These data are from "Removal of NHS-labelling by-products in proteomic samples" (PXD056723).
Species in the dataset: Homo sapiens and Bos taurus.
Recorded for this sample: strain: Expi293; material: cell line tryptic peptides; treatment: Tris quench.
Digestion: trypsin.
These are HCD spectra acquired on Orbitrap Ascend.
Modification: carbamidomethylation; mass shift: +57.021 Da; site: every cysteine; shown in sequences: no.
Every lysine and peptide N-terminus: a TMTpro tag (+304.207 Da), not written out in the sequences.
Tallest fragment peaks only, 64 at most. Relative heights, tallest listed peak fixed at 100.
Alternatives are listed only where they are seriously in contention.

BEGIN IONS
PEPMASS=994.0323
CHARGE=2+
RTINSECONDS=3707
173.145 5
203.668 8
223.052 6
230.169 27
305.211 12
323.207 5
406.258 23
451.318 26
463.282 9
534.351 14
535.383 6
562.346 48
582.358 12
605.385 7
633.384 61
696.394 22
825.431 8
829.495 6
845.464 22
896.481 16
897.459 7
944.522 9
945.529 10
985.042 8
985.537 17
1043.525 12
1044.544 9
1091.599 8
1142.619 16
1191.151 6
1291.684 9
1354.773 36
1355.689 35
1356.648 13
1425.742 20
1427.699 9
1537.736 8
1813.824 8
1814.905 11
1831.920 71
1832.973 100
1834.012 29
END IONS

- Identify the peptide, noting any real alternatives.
  TGVAPDVFAENMK - confident

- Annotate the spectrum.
  305.211 = intact tag | 406.258 = b1 | 451.318 = y1 | 463.282 = b2 | 534.351 = a3 | 562.346 = b3 | 582.358 = y2 | 633.384 = b4 | 696.394 = y3 | 825.431 = y4 | 845.464 = b6 | 896.481 = y5 | 944.522 = b7 | 945.529 = b7 isotope | 985.042 = precursor-H2O++ | 985.537 = precursor-NH3++ | 1043.525 = y6 | 1091.599 = b8 | 1142.619 = y7 | 1291.684 = b10 | 1425.742 = y10